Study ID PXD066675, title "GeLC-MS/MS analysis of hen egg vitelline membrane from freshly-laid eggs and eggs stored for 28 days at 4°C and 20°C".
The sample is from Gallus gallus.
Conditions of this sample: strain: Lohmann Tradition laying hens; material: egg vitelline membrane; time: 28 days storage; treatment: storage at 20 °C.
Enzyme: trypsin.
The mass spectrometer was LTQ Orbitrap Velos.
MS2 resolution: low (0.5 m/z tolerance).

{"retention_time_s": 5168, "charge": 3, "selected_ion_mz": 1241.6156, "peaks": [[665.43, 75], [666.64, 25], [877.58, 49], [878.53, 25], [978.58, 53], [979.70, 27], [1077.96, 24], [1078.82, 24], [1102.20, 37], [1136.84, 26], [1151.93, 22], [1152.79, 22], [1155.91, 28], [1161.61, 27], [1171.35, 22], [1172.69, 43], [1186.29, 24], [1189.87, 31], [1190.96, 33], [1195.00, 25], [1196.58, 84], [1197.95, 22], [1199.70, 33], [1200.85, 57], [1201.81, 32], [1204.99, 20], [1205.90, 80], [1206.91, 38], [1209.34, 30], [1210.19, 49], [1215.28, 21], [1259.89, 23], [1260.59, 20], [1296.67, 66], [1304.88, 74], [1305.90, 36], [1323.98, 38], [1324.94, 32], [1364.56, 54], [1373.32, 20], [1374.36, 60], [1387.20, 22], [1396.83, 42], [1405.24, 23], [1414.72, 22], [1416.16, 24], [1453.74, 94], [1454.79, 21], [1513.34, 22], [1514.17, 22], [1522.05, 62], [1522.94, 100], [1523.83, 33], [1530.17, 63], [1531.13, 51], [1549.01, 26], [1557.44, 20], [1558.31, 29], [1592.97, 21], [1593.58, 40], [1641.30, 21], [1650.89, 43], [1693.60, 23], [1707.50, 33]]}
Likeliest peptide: HSSLNAAHNTVTFAAGLH[+57.0215]EC[+57.0215]GSVVQVTPDTLIYR
Est. probability: 0.15
Other possibilities: HSSLNAAH[+57.0215]NTVTFAAGLHEC[+57.0215]GSVVQVTPDTLIYR, probability 0.10; HSSLNAAHNTVTFAAGLHE[+57.0215]C[+57.0215]GSVVQVTPDTLIYR, probability 0.10
The peaks do not settle the modification site.
Measured neutral mass: 3721.825 Da
Annotated peaks for the leading candidate:
mz,ion
1522.94,b15+
1205.90,y10+
665.43,y5+
1304.88,y11+
1530.17,b29++
1522.05,y27++
978.58,y8+
1210.19,b23++
877.58,y7+
1323.98,b25++
1206.91,y10+ isotope
1305.90,y11+ isotope
1523.83,b15+ isotope
979.70,y8+ isotope
1136.84,y20++
878.53,y7+ isotope
1693.60,b32++
1259.89,b24++
1414.72,b27-H2O++
1592.97,y29++
1373.32,b26++
1557.44,y28++